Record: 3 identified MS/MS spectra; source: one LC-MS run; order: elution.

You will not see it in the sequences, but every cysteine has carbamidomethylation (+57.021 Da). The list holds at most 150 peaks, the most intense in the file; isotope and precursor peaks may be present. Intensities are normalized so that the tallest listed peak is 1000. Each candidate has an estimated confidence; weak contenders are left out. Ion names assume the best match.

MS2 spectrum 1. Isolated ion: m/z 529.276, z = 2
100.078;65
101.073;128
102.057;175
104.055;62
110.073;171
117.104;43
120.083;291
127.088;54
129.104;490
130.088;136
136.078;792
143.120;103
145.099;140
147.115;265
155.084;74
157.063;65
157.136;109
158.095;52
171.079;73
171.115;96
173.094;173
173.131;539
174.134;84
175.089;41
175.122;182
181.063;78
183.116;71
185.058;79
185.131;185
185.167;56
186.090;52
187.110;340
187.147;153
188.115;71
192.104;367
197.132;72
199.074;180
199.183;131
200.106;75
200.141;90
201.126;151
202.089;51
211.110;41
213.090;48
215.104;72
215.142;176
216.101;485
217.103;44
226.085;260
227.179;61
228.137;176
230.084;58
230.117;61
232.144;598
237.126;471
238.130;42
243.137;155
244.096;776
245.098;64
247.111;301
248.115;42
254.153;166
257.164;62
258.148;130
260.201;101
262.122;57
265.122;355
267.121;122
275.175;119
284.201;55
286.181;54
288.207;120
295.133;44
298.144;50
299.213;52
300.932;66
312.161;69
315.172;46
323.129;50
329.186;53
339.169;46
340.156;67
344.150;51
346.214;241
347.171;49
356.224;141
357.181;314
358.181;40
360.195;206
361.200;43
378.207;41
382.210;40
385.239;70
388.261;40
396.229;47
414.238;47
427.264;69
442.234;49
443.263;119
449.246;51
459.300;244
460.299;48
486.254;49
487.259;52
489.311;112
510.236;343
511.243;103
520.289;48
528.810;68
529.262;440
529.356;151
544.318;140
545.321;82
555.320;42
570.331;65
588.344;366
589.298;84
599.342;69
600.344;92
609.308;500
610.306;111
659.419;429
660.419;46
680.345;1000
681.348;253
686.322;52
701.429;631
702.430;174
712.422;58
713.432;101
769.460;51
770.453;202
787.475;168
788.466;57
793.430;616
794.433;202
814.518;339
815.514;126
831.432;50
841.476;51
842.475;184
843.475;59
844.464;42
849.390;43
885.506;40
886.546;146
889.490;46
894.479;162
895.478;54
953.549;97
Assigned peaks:
immonium Y 136.078
y1-NH3 158.095
y1 175.122
y2 232.144
a2 237.126
a2 isotope 238.130
b2-H2O 247.111
b2-H2O isotope 248.115
b2 265.122
int. IAV 284.201
int. TIA 286.181
y3 347.171
b3-H2O 360.195
b3-H2O isotope 361.200
b3 378.207
b4 449.246
y4 510.236
y4 isotope 511.243
y5 609.308
y5 isotope 610.306
y6 680.345
y6 isotope 681.348
y7 793.430
y7 isotope 794.433
y8 894.479
y8 isotope 895.478
Proposed peptide: YTIAVYDGR
Confidence in the match: 99%
Chemical formula: C48H72N12O15
Cleavages seen: 8 of 8
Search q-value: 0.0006
Residues whose order the peaks leave open: none

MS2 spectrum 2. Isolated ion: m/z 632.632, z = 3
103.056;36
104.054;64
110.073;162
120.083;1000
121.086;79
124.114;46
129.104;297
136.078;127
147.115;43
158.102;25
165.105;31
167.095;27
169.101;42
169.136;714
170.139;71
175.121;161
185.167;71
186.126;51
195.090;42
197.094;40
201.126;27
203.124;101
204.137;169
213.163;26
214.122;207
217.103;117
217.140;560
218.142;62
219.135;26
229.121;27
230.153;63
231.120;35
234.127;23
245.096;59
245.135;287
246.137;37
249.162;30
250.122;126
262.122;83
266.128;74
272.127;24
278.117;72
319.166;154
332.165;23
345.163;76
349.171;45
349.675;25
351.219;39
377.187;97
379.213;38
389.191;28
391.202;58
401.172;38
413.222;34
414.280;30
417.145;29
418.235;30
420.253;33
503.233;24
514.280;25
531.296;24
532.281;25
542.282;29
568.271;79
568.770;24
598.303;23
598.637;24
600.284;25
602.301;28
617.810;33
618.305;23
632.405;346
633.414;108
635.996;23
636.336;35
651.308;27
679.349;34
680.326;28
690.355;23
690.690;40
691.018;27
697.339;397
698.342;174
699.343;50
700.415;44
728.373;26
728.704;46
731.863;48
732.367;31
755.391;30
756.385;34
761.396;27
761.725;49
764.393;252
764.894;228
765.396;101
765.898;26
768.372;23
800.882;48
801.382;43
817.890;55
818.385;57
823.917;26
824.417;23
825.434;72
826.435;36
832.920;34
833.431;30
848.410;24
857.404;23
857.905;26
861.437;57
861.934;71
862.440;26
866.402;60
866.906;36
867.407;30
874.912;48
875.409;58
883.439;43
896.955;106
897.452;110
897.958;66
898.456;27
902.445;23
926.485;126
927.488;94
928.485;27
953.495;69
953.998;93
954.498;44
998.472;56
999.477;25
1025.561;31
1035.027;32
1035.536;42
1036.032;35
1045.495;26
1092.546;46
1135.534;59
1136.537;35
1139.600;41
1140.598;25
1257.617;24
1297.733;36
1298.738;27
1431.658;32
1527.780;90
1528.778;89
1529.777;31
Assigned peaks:
immonium H 110.073
immonium F 120.083
immonium F isotope 121.086
y1-H2O 129.104
y1 147.115
y2-H2O 186.126
y2 204.137
a2 234.127
b2-NH3 245.096
b2 262.122
int. GDV 272.127
y3 319.166
int. GDVE 401.172
b4-NH3 417.145
y4 418.235
y5 532.281
y10^2 568.271
y10^2 isotope 568.770
y11^2 617.810
y6 679.349
y13^2 731.863
y13^2 isotope 732.367
y15^2 817.890
y15^2 isotope 818.385
y16^2 874.912
y16^2 isotope 875.409
y8 883.439
y9 998.472
y9 isotope 999.477
y10 1135.534
y10 isotope 1136.537
Proposed peptide: FNGDVEVHDGFFNVN[Deamidated]GK
Confidence in the match: 99%
Chemical formula: C85H118N22O28
Cleavages seen: 13 of 16
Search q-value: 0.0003
Residues whose order the peaks leave open: G3-D4, V5-E6, G10-F11

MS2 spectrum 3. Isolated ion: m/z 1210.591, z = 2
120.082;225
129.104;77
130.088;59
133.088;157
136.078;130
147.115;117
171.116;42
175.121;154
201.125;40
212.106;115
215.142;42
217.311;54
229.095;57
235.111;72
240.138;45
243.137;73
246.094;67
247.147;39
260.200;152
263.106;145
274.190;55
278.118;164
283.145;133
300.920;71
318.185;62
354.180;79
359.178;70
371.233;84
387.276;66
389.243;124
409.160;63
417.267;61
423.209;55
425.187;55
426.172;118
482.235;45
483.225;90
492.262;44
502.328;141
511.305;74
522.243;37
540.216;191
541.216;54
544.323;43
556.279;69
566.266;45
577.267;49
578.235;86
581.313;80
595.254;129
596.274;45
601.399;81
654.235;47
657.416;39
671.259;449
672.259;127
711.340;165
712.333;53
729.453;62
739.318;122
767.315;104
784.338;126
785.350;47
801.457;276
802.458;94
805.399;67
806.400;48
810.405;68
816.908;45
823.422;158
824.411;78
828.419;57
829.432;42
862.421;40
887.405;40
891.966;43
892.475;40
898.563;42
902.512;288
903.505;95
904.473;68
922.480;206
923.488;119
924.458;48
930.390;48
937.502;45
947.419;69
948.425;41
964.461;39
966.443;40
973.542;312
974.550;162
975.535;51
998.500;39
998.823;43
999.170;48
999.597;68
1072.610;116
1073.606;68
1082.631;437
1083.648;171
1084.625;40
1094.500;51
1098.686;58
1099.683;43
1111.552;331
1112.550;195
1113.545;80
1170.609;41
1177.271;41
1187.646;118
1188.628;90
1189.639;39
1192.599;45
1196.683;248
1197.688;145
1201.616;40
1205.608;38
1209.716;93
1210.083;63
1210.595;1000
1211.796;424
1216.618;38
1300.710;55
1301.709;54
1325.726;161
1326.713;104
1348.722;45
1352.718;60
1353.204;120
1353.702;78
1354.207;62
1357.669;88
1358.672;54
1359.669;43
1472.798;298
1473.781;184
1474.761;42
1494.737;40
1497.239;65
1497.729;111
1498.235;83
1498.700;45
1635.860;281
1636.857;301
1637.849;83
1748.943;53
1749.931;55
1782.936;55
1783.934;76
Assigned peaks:
immonium F 120.082
y1-H2O 129.104
y1-NH3 130.088
immonium Y 136.078
y1 147.115
a2 235.111
y2 260.200
b2 263.106
int. PQQ 354.180
int. NMI 359.178
y3-H2O 371.233
y3 389.243
int. YNM 409.160
int. FYN 425.187
b3 426.172
y4 502.328
int. YNMI 522.243
b4 540.216
b4 isotope 541.216
int. PQQQV 581.313
y5 601.399
b5-NH3 654.235
b5 671.259
b5 isotope 672.259
y6 729.453
b6-NH3 767.315
b6 784.338
b7-NH3 930.390
y9 1082.631
y10 1196.683
y10 isotope 1197.688
y11 1325.726
y12 1472.798
y13 1635.860
y13 isotope 1636.857
y13 2nd isotope 1637.849
y14 1748.943
Proposed peptide: DFYNMIYFENPQQQVLEIK via the M+1 peak
Confidence in the match: 90%
Chemical formula: C112H163N25O33S
Cleavages seen: 15 of 18
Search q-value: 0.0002
Residues whose order the peaks leave open: D1-F2, P11-Q13

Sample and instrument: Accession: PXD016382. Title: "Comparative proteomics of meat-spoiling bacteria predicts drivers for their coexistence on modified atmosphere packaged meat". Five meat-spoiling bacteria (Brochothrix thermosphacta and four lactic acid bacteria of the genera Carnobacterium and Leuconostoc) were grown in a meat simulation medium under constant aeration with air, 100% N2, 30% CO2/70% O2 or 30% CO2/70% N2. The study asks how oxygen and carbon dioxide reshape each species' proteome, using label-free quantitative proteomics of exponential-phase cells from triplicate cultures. Recorded for this sample: material: bacterial cells; medium: meat simulation medium; time: exponential growth phase. Digest: trypsin. The instrument was Q Exactive HF-X, and the fragmentation method was HCD.